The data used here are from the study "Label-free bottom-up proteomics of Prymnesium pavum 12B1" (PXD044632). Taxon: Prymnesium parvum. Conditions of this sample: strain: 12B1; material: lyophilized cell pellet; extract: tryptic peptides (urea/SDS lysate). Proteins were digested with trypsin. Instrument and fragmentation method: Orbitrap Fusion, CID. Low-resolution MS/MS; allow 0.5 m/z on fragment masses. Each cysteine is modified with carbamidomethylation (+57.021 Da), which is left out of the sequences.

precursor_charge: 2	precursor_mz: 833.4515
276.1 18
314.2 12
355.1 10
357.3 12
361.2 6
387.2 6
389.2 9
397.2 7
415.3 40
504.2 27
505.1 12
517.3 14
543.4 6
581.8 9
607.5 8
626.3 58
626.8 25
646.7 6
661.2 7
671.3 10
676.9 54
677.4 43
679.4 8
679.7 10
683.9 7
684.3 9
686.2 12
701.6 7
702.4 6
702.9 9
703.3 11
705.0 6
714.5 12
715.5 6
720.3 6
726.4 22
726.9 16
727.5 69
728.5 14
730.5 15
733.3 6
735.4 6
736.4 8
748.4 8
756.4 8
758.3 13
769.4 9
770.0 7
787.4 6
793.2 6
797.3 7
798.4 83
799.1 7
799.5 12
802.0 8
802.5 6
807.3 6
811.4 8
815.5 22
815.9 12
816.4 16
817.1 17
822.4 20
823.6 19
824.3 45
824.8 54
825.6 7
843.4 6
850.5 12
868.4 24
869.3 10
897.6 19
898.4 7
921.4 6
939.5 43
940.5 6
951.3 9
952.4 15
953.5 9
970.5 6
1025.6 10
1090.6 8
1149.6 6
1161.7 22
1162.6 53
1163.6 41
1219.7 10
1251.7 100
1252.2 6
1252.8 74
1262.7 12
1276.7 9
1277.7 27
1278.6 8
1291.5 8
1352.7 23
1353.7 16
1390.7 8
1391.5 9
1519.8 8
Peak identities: y2 +EK = 276.1, y4 +LQ = 517.3, y6 +PI = 727.5, y7 +A = 798.4, y8 +V = 897.6, y9 +Q = 1025.6, y11 +PE = 1251.7, y11++ = 626.3, y12 +T = 1352.7, y12++ = 676.9, y13++ +V = 726.4, b3 +DVV = 314.2, b4 +T = 415.3, b7 +PEQ = 769.4, b8 +V = 868.4, b9 +A = 939.5, b11 +PI = 1149.6, b12 +L = 1262.7, b13 +Q = 1390.7, b14 +E = 1519.8, b4-H2O = 397.2, b8-H2O = 850.5, b9-H2O = 921.4, precursor-H2O++ = 824.8, y6 M+1 = 728.5, b8 M+1 = 869.3, y8 M+1 = 898.4, b9 M+1 = 940.5, y12 M+1 = 1353.7
Putative IDs:
1. DVVTPEQVAPILQEK (confidence 0.99)
Modifications: none
Monoisotopic mass: 1664.8985 Da
Matched intensity: 45%
Backbone bonds with an ion: 11 of 14
Protein's organism: Prymnesium parvum
Observed mass: 1664.888 Da